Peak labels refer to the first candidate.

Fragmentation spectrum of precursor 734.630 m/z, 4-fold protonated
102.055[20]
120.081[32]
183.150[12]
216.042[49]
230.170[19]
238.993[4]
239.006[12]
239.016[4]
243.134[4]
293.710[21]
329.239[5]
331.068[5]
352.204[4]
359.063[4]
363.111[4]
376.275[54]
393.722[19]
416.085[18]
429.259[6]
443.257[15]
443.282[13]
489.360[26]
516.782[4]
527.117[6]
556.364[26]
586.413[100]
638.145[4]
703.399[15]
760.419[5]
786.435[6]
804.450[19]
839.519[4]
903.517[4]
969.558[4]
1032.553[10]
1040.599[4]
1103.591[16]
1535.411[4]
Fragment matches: 376.275: y1; 489.360: y2; 586.413: y3; 293.710: y3^2+; 329.239: b1; 443.282: b2; 556.364: b3; 703.399: b4; 804.450: b5; 903.517: b6; 1032.553: b7; 1103.591: b8; 786.435: b5-H2O; 839.519: b6-CH4SO; 243.134: int LE; 331.068: int DY[Phospho]-CO; 359.063: int DY[Phospho]; 416.085: int GDY[Phospho]; 102.055: Imm-E; 120.081: Imm-F; 216.042: Imm-Y(ph); 230.170: intact tag
Assignment: [TMT6plex]-VNLM[Oxidation]TVEALEEGDY[Phospho]FEAIPLK[TMT6plex]
Probability: 99%
Close rivals: none found
PTMs: a TMT 6/10/11-plex tag on the N-terminus, oxidation on M4, phosphorylation on Y14 and a TMT 6/10/11-plex tag on K21 | Elemental formula: C124[13C]8H210N25[15N]2O43PS | Theoretical neutral mass: 2934.4743 Da | Bonds covered: 11 of 20 | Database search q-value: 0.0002 | Protein: Calmin (CLMN, Q96JQ2) | Protein positions: 542-562 | Observed mass: 2934.491 Da | Order taken from the database: L9-I18

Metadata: Taxon: Homo sapiens. The study examines tyrosine kinase signaling networks downstream of HER2 inhibition in HER2-positive breast cancer cells, using a HER2-targeting DARPin, to look for a common adaptive response program. Phosphotyrosine peptides were enriched and quantified label-free by LC-MS. Sample conditions: material: epithelial cells; health: HER2-positive breast cancer; extract: phosphotyrosine immunoprecipitation and IMAC phosphopeptide enrichment. The proteins were cleaved with trypsin. Precursors were fragmented using HCD; instrument: Q Exactive.